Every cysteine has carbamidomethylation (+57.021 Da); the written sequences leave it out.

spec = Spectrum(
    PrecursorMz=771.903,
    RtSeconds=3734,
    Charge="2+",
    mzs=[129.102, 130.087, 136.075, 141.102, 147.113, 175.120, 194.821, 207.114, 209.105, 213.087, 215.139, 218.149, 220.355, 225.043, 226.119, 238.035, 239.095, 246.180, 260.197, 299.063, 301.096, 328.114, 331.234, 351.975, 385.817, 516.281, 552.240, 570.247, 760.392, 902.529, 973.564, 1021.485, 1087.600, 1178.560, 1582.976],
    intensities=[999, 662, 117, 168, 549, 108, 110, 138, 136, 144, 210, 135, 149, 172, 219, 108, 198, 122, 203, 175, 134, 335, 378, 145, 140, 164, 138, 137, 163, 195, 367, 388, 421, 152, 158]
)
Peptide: PDDKNALEESIALK, secure
Mods: none
Molecular formula: C66H111N17O25
Bond coverage: 7 of 13
Observed mass: 1541.791 Da
Cleavage: one end was not made by the enzyme
Residues whose order the peaks leave open: P1-D2, A6-I11
Annotation: 129.102 (y1-H2O+); 130.087 (y1-NH3+); 147.113 (y1+); 213.087 (b2+); 260.197 (y2+); 328.114 (b3+); 331.234 (y3+); 552.240 (b5-H2O+); 570.247 (b5+); 973.564 (y9+); 1087.600 (y10+)

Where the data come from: Experimental condition: organism: Clostridium kluyveri-dominated enrichment culture; material: cell pellet; medium: mineral medium. Proteins were cut into peptides with trypsin. The measurements used Q Exactive as the mass spectrometer and HCD for fragmentation.